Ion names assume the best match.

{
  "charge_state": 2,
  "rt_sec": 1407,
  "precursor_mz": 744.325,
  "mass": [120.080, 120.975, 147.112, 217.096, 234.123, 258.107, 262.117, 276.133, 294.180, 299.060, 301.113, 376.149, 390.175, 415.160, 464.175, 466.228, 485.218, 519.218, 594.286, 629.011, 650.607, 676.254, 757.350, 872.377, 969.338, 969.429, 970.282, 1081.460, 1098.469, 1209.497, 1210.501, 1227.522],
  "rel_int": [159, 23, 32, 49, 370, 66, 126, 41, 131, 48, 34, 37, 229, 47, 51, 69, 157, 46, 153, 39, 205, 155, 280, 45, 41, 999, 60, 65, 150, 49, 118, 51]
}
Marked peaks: 147.112 y1 | 294.180 y2 | 466.228 y4 | 594.286 y6 | 757.350 y7 | 872.377 y8 | 969.429 y9 | 485.218 y9(2+) | 1098.469 y10 | 262.117 b2 | 390.175 b3 | 519.218 b4 | 1209.497 y11-17 | 234.123 a2 | 258.107 internal-QE | 276.133 internal-FQ | 301.113 internal-GAGD | 376.149 internal-PDY | 120.080 imm. F
Interpretation: NFQEPDYGAGDFK
Estimated probability: 99%
Calculated monoisotopic mass: 1486.6365 Da; Matched intensity: 77%; Bond coverage: 9 of 12; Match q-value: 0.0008; Stretches of unproven order: N1-F2, G8-A9, G10-D11

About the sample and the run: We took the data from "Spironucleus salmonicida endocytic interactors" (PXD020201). The sample analysed here came from Spironucleus salmonicida. Experimental condition: extract: native anti-HA co-immunoprecipitation eluate. Proteins were digested with trypsin. The spectra were recorded on Orbitrap Fusion Lumos.